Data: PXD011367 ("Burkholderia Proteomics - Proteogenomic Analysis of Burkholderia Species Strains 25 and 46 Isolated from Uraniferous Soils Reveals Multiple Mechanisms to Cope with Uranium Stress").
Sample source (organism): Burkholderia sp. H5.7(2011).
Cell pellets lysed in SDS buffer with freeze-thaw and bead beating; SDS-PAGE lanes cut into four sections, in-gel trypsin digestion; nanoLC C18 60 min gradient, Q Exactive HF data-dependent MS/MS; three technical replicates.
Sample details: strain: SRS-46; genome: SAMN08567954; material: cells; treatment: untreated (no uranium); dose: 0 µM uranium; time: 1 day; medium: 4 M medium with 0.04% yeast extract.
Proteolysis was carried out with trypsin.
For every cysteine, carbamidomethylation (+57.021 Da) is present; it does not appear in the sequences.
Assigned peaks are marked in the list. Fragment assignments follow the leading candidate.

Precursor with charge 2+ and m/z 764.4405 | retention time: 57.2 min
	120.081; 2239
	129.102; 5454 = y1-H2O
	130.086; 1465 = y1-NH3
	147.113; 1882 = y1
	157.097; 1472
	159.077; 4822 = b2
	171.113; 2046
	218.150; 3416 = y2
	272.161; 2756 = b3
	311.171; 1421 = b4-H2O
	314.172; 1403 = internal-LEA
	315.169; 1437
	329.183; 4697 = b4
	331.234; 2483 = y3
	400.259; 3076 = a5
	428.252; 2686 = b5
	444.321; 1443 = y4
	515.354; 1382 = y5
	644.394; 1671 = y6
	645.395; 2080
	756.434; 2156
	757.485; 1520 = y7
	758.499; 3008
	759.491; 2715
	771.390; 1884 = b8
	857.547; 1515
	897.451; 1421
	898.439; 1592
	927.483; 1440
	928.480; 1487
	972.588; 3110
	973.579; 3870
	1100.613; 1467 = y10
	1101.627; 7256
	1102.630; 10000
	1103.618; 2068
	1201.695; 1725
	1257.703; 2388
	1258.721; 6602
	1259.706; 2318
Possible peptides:
1. TGLGVEDVLEALIAK [0.99]
Theoretical neutral mass: 1526.8556 Da | Error: +7.1 ppm | Share of listed intensity explained: 41% | Bonds covered: 11 of 14 | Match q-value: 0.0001 | Order not fixed by the main ion series: T1-G2, E6-V8